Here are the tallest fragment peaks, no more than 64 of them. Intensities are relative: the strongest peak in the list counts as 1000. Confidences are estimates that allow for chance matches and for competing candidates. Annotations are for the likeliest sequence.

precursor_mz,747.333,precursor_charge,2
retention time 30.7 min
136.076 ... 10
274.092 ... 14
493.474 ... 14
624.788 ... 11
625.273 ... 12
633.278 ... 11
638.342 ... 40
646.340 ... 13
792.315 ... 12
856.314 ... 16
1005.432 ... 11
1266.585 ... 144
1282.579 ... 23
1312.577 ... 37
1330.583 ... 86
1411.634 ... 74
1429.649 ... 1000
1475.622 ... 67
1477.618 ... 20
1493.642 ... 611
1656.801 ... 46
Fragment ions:
  638.342 y5
  625.273 y10^2
  856.314 b7
  1312.577 b11
  1282.579 y11-CH4SO
  792.315 b7-CH4SO
  1493.642 parent
  136.076 imm. Y
Candidate: FPYM(ox)EGDRGSRY
Estimated probability: 90%
PTMs: oxidation on M4; Molecular formula: C65H92N18O21S; Bond coverage: 3 of 11; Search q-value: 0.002; Taxon: Homo sapiens; Neutral mass: 1492.651 Da; Residues the ladder does not order: F1-P2, Y3-D7, R8-R11

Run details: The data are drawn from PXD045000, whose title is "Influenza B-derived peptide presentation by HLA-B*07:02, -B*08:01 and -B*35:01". Derived from Homo sapiens. Recorded for this sample: strain: C1R.B*35:01; material: B-lymphoblastoid cells; genotype: transfected with HLA-B*35:01; treatment: uninfected; extract: HLA class I peptides immunopurified with W6/32 antibody; fraction: pool 7. Data were acquired on peptides that had not been treated with a protease. These spectra were measured on Q Exactive.